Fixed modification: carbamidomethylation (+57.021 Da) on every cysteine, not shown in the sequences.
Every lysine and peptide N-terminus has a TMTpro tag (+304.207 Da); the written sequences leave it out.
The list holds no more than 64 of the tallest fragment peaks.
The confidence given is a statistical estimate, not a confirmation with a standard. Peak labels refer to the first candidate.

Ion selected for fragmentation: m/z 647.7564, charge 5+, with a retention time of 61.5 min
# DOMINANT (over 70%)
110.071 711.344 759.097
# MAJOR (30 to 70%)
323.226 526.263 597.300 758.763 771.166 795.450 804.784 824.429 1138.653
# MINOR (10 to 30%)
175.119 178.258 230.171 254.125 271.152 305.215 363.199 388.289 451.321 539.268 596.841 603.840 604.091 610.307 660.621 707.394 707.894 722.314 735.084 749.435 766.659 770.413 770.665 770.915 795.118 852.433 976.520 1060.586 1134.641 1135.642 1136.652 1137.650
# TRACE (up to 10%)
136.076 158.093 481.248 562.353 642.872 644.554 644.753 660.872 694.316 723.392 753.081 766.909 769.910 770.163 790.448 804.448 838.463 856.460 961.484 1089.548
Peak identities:
175.119,y1
363.199,y3
526.263,y4
597.300,y5
711.344,y6
824.429,y7
961.484,y8
481.248,y8 2+
1089.548,y10
735.084,b15 3+
1137.650,b16 2+
758.763,b16 3+
804.448,b17 3+
158.093,y1-NH3
694.316,y6-NH3
110.071,imm H
136.076,imm Y
305.215,cleaved tag
759.097,b16 3+ iso1
Peptide matches: {"NRPGNALEKEVESIGAHLNAYSTR": "highly likely"}
Modifications: only the fixed ones
Formula: C127[13C]14H230N38[15N]4O44
Monoisotopic mass: 3233.7402 Da
Precursor error: +1.7 ppm
Matched intensity: 46%
Protein: Cytochrome b-c1 complex subunit 1, mitochondrial (Uqcrc1, Q9CZ13)
Position in protein: 103-126
Protein's organism: Mus musculus
Observed mass: 3233.746 Da
Residues whose order the peaks leave open: N1-I14, S22-T23

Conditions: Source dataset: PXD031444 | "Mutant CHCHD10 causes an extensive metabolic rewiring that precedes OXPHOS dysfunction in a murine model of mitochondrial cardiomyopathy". Sample from Mus musculus. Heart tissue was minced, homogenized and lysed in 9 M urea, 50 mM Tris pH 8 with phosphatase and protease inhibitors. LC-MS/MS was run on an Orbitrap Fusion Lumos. Sample conditions: material: heart. Proteins were digested with trypsin. How were the spectra acquired? On Orbitrap Fusion Lumos, using HCD.